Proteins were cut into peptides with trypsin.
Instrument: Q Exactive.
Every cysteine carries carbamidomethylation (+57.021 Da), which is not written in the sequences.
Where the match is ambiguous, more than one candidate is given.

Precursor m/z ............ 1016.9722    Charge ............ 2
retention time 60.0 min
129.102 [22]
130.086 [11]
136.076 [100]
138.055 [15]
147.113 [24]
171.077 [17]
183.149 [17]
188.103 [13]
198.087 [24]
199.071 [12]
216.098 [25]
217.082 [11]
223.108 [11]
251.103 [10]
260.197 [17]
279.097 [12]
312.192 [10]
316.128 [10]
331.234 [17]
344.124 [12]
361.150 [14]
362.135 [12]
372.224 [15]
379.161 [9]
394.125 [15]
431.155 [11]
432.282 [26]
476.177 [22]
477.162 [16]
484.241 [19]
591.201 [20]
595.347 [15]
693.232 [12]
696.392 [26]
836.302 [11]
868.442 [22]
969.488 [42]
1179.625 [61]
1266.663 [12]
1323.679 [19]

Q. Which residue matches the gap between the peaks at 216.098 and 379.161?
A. The gap comes to 163.063. The residue that fits is tyrosine (Y), residue mass 163.063.

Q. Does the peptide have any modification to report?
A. No modification to report.

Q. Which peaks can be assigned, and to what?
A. y1 (147.113) | y2 (260.197) | y3 (331.234) | y4 (432.282) | y5 (595.347) | y6 (696.392) | y8 (868.442) | y9 (969.488) | y11 (1179.625) | y12 (1266.663) | y13 (1323.679) | b2 (216.098) | b3 (379.161) | y1-H2O (129.102) | y1-NH3 (130.086) | b2-H2O (198.087) | b2-NH3 (199.071) | b3-H2O (361.150) | b3-NH3 (362.135) | b4-H2O (476.177) | b4-NH3 (477.162) | b5-H2O (591.201) | b6-NH3 (693.232) | b8-H2O (836.302) | a2 (188.103) | int. DT (217.082) | int. SY-CO (223.108) | int. SY (251.103) | int. YD (279.097) | int. PIT (312.192) | int. YDD (394.125) | int. PITGD (484.241) | immonium Y (136.076)

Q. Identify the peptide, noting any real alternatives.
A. QSYDDTGSPITGDTYTALK
Probability correct: 0.99
Alternatives: none in contention

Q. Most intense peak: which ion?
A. It is immonium Y at m/z 136.076: the immonium ion of tyrosine.

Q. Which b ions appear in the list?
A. b2 and b3.

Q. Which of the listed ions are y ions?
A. y1, y2, y3, y4, y5, y6, y8, y9, y11, y12 and y13.